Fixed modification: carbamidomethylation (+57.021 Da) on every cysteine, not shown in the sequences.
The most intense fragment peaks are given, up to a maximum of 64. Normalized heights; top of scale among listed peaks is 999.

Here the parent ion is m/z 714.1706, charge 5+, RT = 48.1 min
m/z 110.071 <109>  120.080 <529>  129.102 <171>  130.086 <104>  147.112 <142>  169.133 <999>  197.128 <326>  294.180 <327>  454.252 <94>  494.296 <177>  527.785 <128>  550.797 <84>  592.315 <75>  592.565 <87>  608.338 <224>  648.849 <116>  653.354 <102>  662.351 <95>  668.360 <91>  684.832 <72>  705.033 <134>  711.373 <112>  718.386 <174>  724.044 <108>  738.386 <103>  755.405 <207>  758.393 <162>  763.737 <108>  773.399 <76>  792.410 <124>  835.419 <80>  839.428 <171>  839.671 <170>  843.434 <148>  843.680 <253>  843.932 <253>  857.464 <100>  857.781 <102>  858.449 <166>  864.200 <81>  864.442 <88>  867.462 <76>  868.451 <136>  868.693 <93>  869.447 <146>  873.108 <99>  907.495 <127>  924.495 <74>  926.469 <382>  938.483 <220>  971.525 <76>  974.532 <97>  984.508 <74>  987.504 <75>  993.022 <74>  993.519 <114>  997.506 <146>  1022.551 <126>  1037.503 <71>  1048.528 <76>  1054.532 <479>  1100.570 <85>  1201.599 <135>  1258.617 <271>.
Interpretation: PVQDRPTLFLEVIQRHNHQGFGAGNFNSLFK
Certainty: almost certain, 99%
Formula: C162H244N48O44
Calculated mass: 3565.8331 Da
Precursor error: -4.6 ppm
Protein's organism: Homo sapiens
Neutral mass: 3565.817 Da
Order not shown by the fragments: P1-V2, Q3-L8, L10-E11, V12-N17, H18-Q19, S28-L29
Peak annotations: 110.07 -> Imm-H, 120.08 -> Imm-F, 129.10 -> y1-H2O, 130.09 -> y1-NH3, 147.11 -> y1, 169.13 -> a2, 197.13 -> b2, 294.18 -> y2, 454.25 -> b8++, 494.30 -> y4, 527.79 -> b9++, 608.34 -> y5, 648.85 -> b11++, 684.83 -> y13-H2O++, 738.39 -> y6-NH3, 755.41 -> y6, 869.45 -> y7, 907.50 -> b8, 926.47 -> y8, 997.51 -> y9, 1022.55 -> b17++, 1037.50 -> y10-NH3, 1054.53 -> y10, 1201.60 -> y11, 1258.62 -> y12

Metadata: The sample under study is from Homo sapiens. The digest was prepared with trypsin. Peptide fragmentation: HCD.